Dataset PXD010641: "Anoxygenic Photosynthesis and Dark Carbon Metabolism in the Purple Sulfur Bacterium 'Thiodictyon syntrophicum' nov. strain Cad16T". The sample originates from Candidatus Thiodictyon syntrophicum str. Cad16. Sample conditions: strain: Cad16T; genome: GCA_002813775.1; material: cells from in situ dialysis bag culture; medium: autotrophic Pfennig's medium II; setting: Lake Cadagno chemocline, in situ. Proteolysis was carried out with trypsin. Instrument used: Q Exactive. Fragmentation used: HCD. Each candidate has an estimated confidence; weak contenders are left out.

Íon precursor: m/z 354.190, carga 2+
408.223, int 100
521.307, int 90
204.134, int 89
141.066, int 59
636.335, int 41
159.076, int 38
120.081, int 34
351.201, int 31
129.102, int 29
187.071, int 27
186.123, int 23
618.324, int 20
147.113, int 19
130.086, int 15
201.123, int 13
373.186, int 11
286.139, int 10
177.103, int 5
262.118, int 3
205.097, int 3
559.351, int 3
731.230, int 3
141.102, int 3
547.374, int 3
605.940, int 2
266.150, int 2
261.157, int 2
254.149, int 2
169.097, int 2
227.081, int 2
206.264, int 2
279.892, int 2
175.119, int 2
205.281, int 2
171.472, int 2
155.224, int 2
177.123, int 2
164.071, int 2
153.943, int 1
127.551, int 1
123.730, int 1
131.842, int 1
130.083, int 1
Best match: ADLGFGK (secure, 99%)
Modifications: none
Cleavages seen: 6 of 6
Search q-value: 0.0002
What each peak is: 120.081 is immonium F, 129.102 is y1-H2O, 130.086 is y1-NH3, 147.113 is y1, 159.076 is a2, 177.103 is int GF-CO, 186.123 is y2-H2O, 187.071 is b2, 204.134 is y2, 205.097 is int GF, 261.157 is y5^2, 262.118 is int GFG, 286.139 is int DLG, 351.201 is y3, 408.223 is y4, 521.307 is y5, 618.324 is y6-H2O, 636.335 is y6